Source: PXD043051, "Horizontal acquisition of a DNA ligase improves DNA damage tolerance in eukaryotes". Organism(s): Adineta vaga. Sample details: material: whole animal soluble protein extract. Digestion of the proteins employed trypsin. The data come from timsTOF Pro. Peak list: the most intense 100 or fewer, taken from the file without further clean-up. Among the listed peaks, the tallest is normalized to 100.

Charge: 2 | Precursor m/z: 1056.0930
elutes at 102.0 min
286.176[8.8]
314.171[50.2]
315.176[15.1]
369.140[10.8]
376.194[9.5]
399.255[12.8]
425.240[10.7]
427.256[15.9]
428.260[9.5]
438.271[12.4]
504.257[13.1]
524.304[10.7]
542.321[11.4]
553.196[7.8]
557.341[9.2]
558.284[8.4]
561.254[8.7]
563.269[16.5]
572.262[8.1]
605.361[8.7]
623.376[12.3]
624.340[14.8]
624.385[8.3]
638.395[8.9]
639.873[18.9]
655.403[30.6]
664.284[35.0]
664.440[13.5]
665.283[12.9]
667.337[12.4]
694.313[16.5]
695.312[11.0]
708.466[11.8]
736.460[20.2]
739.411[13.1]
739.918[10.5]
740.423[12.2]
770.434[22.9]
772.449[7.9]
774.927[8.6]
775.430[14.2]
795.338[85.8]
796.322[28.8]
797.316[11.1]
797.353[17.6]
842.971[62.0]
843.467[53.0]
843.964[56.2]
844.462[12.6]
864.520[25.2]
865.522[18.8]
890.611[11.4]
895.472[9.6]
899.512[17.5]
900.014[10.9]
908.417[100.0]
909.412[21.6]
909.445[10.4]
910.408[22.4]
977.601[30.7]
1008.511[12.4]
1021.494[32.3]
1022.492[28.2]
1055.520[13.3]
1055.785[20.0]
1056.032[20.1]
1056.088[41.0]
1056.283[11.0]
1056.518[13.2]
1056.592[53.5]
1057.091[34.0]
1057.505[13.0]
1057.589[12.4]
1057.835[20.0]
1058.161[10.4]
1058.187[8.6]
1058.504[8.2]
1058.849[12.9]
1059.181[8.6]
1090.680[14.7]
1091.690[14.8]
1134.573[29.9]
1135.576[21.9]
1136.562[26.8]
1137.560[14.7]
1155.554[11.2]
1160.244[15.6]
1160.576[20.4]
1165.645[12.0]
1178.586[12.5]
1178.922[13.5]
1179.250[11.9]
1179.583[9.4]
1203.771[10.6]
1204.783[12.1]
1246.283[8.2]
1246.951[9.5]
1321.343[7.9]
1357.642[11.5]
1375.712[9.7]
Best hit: EALLPVLQLLILMC[Carbamidomethyl]QSNR
Confidence: confident
Mods: carbamidomethylation on C14
Precursor mass error: +3.4 ppm
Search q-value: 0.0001
Precursor neutral mass: 2110.171 Da
Residues the ladder does not order: E1-L3, S16-R18
Fragment ions: 286.176 a3; 314.171 b3; 315.176 b3 M+1; 376.194 y3; 427.256 b4; 428.260 b4 M+1; 438.271 PVLQ internal; 504.257 y4; 524.304 b5; 605.361 b6-H2O; 623.376 b6; 624.340 y10 2+; 664.284 y5; 664.440 PVLQLL internal; 665.283 y5 M+1; 708.466 a7; 736.460 b7; 795.338 y6; 842.971 y14 2+; 843.467 y14 2+ M+1; 843.964 y14 2+ M+2; 844.462 y14 2+ M+3; 864.520 b8; 865.522 b8 M+1; 899.512 y15 2+; 900.014 y15 2+ M+1; 908.417 y7; 909.412 y7 M+1; 910.408 y7 M+2; 977.601 b9; 1021.494 y8; 1022.492 y8 M+1; 1056.088 p 2+; 1056.592 p 2+ M+1; 1057.091 p 2+ M+2; 1057.589 p 2+ M+3; 1090.680 b10; 1091.690 b10 M+1; 1134.573 y9; 1135.576 y9 M+1; 1203.771 b11; 1204.783 b11 M+1; 1375.712 y11